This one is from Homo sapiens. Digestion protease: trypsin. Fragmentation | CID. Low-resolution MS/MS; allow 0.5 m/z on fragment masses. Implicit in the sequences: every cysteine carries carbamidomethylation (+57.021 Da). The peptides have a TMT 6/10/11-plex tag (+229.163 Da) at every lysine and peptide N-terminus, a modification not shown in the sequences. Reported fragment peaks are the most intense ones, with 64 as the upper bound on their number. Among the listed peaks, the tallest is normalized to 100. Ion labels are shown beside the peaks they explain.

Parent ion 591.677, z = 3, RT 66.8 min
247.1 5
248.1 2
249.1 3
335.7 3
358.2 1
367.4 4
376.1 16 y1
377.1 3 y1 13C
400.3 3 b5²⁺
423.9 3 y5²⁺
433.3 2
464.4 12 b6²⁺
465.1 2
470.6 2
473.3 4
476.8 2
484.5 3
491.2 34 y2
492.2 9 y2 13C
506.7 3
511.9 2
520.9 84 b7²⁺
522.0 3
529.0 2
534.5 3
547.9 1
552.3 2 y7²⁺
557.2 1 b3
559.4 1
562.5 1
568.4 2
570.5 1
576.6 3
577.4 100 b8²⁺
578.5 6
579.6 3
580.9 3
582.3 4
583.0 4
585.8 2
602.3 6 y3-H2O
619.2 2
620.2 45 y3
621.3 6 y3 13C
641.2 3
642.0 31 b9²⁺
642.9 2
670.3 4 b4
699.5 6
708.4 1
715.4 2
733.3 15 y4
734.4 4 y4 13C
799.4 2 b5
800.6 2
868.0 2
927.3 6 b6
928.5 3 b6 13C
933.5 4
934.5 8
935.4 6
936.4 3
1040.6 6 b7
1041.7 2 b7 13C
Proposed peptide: QQALEQLLEDK, confident
Mods: only the fixed ones
Chemical formula: C72[13C]8H135N17[15N]2O25
Theoretical neutral mass: 1772.0086 Da
Matched intensity: 77%
Species: Homo sapiens
Order not fixed by the main ion series: Q1-A3